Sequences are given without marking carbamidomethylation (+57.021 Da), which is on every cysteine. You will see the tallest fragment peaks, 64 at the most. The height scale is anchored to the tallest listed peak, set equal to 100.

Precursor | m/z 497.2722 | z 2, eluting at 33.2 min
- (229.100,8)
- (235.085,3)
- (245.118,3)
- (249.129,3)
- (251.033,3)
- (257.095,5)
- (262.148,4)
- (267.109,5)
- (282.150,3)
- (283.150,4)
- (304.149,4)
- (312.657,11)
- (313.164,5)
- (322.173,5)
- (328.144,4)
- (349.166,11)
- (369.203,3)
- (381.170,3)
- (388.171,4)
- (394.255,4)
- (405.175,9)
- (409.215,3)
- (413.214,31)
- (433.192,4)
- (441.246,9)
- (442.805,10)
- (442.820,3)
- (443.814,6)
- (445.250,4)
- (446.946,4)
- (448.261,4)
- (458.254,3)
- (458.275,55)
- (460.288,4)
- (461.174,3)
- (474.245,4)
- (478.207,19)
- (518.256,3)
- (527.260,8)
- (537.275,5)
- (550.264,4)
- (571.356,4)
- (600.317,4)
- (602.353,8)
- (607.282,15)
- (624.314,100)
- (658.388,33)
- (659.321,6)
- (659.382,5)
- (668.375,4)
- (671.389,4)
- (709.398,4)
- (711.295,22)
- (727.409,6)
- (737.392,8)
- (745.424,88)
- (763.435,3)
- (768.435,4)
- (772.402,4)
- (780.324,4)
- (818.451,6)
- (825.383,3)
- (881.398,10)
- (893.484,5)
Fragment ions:
262.148: y2
405.175: b4-18
441.246: y4-17
458.275: y4
518.256: b5-18
571.356: y5
658.388: y6
727.409: y7-18
745.424: y7
Likeliest peptide: TFSSIPVSR
Match confidence: confident
Other contenders: none in contention
Monoisotopic mass: 992.5291 Da | Share of listed intensity explained: 33% | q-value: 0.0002 | From protein: Cytoplasmic dynein 1 heavy chain 1 (DYNC1H1, Q14204) | Protein's organism: Homo sapiens | Observed mass: 992.530 Da

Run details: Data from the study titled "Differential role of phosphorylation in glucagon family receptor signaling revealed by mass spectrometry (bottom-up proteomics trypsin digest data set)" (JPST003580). Sampled organism(s): Homo sapiens. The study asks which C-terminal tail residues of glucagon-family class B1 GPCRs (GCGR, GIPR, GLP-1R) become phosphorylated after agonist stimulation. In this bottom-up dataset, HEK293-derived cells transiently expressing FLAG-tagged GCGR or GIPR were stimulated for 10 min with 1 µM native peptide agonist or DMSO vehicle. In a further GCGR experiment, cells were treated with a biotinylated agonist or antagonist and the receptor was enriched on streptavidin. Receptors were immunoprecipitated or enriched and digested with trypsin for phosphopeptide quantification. The sample: strain: FreeStyle 293-F; material: cells; treatment: glucagon (1-29); dose: 1 µM; time: 10 min. The peptides come from proteins digested with trypsin.